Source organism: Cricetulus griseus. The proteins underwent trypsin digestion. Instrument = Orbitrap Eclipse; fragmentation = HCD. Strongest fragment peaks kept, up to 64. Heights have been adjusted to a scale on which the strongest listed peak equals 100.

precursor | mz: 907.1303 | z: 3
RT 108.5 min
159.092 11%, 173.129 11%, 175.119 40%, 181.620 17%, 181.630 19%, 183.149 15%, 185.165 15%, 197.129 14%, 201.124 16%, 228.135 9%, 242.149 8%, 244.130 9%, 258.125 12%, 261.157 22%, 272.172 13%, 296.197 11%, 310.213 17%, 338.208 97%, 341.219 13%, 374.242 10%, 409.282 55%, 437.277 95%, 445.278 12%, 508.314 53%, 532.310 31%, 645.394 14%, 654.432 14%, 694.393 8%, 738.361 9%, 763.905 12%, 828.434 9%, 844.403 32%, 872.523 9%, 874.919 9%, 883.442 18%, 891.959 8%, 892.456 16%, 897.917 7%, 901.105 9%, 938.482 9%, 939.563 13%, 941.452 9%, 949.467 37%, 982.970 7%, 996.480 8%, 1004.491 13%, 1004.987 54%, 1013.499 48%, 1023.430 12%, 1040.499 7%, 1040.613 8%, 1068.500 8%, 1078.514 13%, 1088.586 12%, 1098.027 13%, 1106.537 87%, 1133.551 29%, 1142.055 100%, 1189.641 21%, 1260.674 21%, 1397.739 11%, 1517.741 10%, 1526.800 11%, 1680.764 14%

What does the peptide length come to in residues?
25 residues in total.

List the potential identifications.
  [-17.0265]-QLLVAWQDQEGAHATTDNLISALNK (0.99)

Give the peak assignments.
159.092 = immonium W, 173.129 = int(IS-28), 197.129 = a2, 201.124 = int(IS), 228.135 = int(NL), 244.130 = y2-17, 258.125 = int(AW), 261.157 = y2, 310.213 = a3, 338.208 = b3, 341.219 = int(NLI), 374.242 = y3, 409.282 = a4, 437.277 = b4, 445.278 = y4, 508.314 = b5, 532.310 = y5, 645.394 = y6, 694.393 = b6, 872.523 = y8, 883.442 = y17-17^2+, 891.959 = y17^2+, 892.456 = y17^2+ isotope, 949.467 = y18^2+, 1004.491 = y19-18^2+, 1004.987 = y19-17^2+, 1013.499 = y19^2+, 1098.027 = y20-17^2+, 1106.537 = y20^2+, 1133.551 = y21-17^2+, 1142.055 = y21^2+, 1189.641 = y11, 1260.674 = y12, 1397.739 = y13

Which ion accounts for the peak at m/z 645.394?
m/z 645.394 is due to y6, that is, the last 6 residues (ISALNK), charge 1+.

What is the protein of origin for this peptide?
THO complex subunit 1 (H671_2g6398, A0A061IE71), residues 638 to 662 (not unique: other genes encoding it, 4).

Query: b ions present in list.
b3, b4, b5 and b6.

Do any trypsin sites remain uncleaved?
Count: 0.